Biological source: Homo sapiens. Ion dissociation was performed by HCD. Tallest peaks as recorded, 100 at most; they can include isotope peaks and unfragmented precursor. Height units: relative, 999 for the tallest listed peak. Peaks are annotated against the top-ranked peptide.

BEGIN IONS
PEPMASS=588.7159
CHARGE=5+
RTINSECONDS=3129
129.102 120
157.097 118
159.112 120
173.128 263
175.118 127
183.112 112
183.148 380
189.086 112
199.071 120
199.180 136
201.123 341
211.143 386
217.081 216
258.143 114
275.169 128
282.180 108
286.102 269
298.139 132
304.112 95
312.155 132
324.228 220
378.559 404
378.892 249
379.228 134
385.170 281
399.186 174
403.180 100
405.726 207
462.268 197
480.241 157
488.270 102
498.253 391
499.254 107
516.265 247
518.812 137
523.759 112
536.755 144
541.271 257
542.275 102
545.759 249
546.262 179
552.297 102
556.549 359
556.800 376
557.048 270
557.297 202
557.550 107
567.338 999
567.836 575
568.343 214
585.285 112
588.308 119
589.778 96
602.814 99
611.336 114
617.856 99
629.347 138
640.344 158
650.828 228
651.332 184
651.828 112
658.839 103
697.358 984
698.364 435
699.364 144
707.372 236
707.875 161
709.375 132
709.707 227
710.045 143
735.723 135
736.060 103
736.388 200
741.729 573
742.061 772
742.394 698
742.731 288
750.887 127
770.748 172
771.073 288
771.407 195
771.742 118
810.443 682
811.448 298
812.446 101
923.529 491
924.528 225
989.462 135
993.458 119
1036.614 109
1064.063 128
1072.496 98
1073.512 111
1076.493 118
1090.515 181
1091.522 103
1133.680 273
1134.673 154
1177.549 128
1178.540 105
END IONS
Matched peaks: [(129.102, "a1"), (157.097, "b1"), (258.143, "y2-17"), (275.169, "y2"), (324.228, "int PLL"), (378.559, "y10(3+)"), (378.892, "y10(3+)+i"), (379.228, "y10(3+)+2i"), (405.726, "y7(2+)"), (462.268, "y8(2+)"), (518.812, "y9(2+)"), (541.271, "y4"), (542.275, "y4+i"), (567.338, "y10(2+)"), (567.836, "y10(2+)+i"), (617.856, "y11(2+)"), (640.344, "y5"), (697.358, "y6"), (698.364, "y6+i"), (699.364, "y6+2i"), (810.443, "y7"), (811.448, "y7+i"), (812.446, "y7+2i"), (923.529, "y8"), (924.528, "y8+i"), (1036.614, "y9")]
Candidates, best first:
- [+43.0058]-LLYGADIESKNKC[+57.0215]GLTPLLLGVHEQK (strong, 90%)
PTMs: carbamylation on the N-terminus and carbamidomethylation on C13; Molecular formula: C130H215N35O40S; Monoisotopic mass: 2938.5586 Da